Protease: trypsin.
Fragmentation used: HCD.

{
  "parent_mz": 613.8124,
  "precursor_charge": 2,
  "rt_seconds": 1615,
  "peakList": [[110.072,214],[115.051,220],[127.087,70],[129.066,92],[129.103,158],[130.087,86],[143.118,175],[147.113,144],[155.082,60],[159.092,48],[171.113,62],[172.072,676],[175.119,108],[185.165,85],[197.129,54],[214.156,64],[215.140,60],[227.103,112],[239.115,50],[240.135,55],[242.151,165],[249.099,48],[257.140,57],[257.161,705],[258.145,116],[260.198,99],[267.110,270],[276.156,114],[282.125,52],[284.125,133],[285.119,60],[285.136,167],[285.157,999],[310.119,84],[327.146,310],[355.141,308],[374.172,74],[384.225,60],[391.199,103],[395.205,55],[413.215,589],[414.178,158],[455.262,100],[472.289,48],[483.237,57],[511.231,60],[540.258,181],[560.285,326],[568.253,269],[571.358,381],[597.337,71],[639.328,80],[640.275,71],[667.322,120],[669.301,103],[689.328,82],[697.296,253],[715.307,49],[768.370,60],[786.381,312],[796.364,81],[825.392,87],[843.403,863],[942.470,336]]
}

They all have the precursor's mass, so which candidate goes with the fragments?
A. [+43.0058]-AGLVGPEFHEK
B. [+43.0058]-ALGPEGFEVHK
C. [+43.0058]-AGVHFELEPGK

A = [+43.0058]-AGLVGPEFHEK.

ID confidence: 0.99
Fragment ions:
- 110.072: H immonium
- 115.051: b1+
- 127.087: internal GP-CO
- 129.103: y1-H2O+
- 130.087: y1-NH3+
- 143.118: internal GL-CO
- 147.113: y1+
- 155.082: internal GP
- 171.113: internal GL
- 172.072: b2+
- 227.103: internal PE
- 239.115: internal HE-CO
- 249.099: internal HE-H2O
- 257.140: internal FH-CO
- 257.161: a3+
- 258.145: y2-H2O+
- 267.110: internal HE
- 276.156: y2+
- 284.125: internal GPE
- 285.136: internal FH
- 285.157: b3+
- 374.172: internal PEF
- 384.225: b4+
- 395.205: y3-H2O+
- 413.215: y3+
- 414.178: internal EFH
- 511.231: internal PEFH
- 560.285: y4+
- 640.275: internal PEFHE
- 689.328: y5+
- 768.370: y6-H2O+
- 786.381: y6+
- 825.392: y7-H2O+
- 843.403: y7+
- 942.470: y8+